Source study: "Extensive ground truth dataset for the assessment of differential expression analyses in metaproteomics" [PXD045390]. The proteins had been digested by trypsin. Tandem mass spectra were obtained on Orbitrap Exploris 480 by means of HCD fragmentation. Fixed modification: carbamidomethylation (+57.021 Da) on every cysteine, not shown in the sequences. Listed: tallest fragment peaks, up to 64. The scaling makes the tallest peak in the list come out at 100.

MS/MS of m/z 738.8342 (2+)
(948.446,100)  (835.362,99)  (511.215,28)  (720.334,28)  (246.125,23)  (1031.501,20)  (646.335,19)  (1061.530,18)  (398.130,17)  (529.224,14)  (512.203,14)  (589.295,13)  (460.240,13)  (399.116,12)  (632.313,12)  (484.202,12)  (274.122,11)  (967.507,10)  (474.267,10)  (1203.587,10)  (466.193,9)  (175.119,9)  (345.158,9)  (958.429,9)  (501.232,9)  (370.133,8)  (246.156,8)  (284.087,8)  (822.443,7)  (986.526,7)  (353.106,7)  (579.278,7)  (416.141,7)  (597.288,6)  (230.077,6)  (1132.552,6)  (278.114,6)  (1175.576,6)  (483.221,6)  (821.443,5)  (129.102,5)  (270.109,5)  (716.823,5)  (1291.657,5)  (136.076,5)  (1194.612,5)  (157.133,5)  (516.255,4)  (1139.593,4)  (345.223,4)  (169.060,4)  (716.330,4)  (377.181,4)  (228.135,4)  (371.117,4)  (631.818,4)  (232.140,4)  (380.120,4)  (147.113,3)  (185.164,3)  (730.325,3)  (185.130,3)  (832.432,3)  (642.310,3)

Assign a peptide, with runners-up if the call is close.
EGDNLLDMDEVAR (confidence 0.99)

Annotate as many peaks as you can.
175.119 y1 | 246.156 y2 | 345.223 y3 | 474.267 y4 | 589.295 y5 | 720.334 y6 | 835.362 y7 | 948.446 y8 | 1061.530 y9 | 1175.576 y10 | 416.141 b4 | 529.224 b5 | 642.310 b6 | 169.060 b2-18 | 284.087 b3-18 | 398.130 b4-18 | 399.116 b4-17 | 511.215 b5-18 | 512.203 b5-17 | 501.232 a5 | 730.325 p-17^2+ | 228.135 int(NL) | 230.077 int(DN)
Apparently also in the isolation window: CIATPDM(ox)MPLVGR [z=2] - 232.140 y2 | 274.122 b2 | 345.158 b3 | 1031.501 y9 | 1132.552 y10 | 1203.587 y11